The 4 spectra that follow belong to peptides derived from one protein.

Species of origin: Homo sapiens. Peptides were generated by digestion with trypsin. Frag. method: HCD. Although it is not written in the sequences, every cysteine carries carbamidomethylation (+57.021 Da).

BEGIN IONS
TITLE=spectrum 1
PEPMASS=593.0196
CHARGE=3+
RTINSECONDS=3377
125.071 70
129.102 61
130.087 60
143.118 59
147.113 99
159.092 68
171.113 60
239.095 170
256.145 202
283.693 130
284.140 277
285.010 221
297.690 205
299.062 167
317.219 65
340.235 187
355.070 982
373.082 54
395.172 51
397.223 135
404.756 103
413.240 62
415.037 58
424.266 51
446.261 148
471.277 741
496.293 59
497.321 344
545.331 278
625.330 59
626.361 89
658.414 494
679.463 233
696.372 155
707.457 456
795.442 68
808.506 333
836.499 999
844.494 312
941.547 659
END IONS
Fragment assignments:
| m/z | ion |
|---|---|
| 147.113 | y1 |
| 317.219 | y3 |
| 446.261 | y4 |
| 545.331 | y5 |
| 658.414 | y6 |
| 844.494 | y7 |
| 941.547 | y8 |
| 471.277 | y8++ |
| 497.321 | b5 |
| 297.690 | b6++ |
| 707.457 | b7 |
| 836.499 | b8 |
| 129.102 | y1-H2O |
| 130.087 | y1-NH3 |
| 679.463 | a7 |
| 808.506 | a8 |
| 143.118 | int(GL-CO) |
| 171.113 | int(GL) |
| 256.145 | int(PW-CO) |
| 284.140 | int(PW) |
| 397.223 | int(PWL) |
| 413.240 | int(LVEA) |
| 496.293 | int(PWLV) |
| 696.372 | int(PWLVEA) |
| 159.092 | W immonium |
Match: LRGLGPLEPWLVEAVK (very strong)

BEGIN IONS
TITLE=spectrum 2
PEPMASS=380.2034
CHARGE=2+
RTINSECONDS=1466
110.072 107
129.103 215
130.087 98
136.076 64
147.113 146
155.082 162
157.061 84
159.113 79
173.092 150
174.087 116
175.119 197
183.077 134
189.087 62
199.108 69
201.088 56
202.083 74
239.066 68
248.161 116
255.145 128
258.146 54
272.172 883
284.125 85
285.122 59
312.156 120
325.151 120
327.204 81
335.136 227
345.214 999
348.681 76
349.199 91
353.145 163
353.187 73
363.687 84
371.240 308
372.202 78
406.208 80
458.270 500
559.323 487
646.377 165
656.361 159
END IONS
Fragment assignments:
| m/z | ion |
|---|---|
| 175.119 | y1 |
| 272.172 | y2 |
| 371.240 | y3 |
| 458.270 | y4 |
| 559.323 | y5 |
| 201.088 | b2 |
| 255.145 | y2-NH3 |
| 183.077 | b2-H2O |
| 284.125 | b3-H2O |
| 173.092 | a2 |
| 189.087 | int(TS) |
Match: EATSVPR (very strong)

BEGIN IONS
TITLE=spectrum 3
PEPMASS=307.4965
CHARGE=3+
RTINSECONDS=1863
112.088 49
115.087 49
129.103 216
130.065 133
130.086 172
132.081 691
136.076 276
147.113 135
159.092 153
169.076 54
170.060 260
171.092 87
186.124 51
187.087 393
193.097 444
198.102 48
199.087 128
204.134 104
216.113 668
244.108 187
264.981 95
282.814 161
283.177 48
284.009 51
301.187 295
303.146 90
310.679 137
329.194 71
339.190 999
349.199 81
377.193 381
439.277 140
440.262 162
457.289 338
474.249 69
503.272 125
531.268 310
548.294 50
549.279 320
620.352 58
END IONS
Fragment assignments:
| m/z | ion |
|---|---|
| 147.113 | y1 |
| 204.134 | y2 |
| 301.187 | y3 |
| 457.289 | y4 |
| 620.352 | y5 |
| 310.679 | y5++ |
| 339.190 | y6++ |
| 244.108 | b2 |
| 129.103 | y1-H2O |
| 130.086 | y1-NH3 |
| 186.124 | y2-H2O |
| 283.177 | y3-H2O |
| 439.277 | y4-H2O |
| 440.262 | y4-NH3 |
| 216.113 | a2 |
| 377.193 | int(GYR) |
| 474.249 | int(GYRP) |
| 112.088 | R-NH3 immonium |
| 136.076 | Y immonium |
| 159.092 | W immonium |
Match: GWGYRPGK (very strong)

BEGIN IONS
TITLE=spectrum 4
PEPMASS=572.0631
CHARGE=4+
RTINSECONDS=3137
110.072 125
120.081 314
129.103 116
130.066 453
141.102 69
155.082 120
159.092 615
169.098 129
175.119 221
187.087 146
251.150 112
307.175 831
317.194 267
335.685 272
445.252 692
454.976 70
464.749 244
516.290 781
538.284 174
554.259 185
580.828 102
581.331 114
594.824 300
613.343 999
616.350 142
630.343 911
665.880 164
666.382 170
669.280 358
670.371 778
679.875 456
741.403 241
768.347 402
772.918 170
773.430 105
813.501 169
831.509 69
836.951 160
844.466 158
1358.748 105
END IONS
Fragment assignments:
| m/z | ion |
|---|---|
| 175.119 | y1 |
| 317.194 | y3 |
| 445.252 | y4 |
| 516.290 | y5 |
| 613.343 | y6 |
| 307.175 | y6++ |
| 670.371 | y7 |
| 335.685 | y7++ |
| 741.403 | y8 |
| 464.749 | b8++ |
| 538.284 | b9++ |
| 594.824 | b10++ |
| 630.343 | b11++ |
| 1358.748 | b12 |
| 679.875 | b12++ |
| 772.918 | b13++ |
| 836.951 | b15++ |
| 141.102 | int(PA-CO) |
| 155.082 | int(GP) |
| 169.098 | int(PA) |
| 110.072 | H immonium |
| 120.081 | F immonium |
| 159.092 | W immonium |
Match: FSEKVTVHFLAVWAGPAQAAR (very strong)

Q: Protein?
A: Protein phosphatase 1 regulatory subunit 15A (PPP1R15A, O75807).

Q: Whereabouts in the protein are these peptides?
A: LRGLGPLEPWLVEAVK (36-51), EATSVPR (122-128), GWGYRPGK (481-488), FSEKVTVHFLAVWAGPAQAAR (558-578).

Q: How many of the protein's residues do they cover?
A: 52 of the 674 residues, or 8%.